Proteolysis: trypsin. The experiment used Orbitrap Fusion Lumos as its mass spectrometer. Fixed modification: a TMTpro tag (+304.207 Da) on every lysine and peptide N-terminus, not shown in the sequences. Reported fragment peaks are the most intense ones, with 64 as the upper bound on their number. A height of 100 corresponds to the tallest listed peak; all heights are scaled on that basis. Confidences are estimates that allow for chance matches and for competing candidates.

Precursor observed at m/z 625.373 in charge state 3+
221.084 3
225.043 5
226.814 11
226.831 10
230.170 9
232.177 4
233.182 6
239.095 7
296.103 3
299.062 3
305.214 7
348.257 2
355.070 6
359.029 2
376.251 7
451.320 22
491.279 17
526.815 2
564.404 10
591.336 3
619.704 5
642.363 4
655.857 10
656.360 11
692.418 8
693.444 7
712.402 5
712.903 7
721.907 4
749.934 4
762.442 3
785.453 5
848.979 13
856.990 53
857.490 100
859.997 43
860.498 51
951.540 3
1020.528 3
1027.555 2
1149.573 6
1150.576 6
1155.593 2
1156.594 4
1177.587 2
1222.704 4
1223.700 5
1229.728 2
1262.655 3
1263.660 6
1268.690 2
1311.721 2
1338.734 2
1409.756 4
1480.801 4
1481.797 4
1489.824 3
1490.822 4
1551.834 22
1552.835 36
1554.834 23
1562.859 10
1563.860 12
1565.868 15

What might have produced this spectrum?
ADKEQ[Deamidated]EIK
Confidence in the match: near certain

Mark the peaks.
305.214 is intact tag; 348.257 is a_1; 376.251 is b_1; 451.320 is y_1; 491.279 is b_2; 526.815 is b_4^2; 564.404 is y_2; 591.336 is b_5^2; 619.704 is parent-NH3^3; 655.857 is b_6^2; 656.360 is b_6^2 iso1; 692.418 is y_6^2; 693.444 is y_3; 712.402 is b_7^2; 712.903 is b_7^2 iso1; 749.934 is y_7^2; 951.540 is y_5

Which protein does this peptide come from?
Large ribosomal subunit protein uL10 (rplJ, Q6MJ05), residues 11 to 18.

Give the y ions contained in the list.
y1, y2, y3, y5, y6 and y7.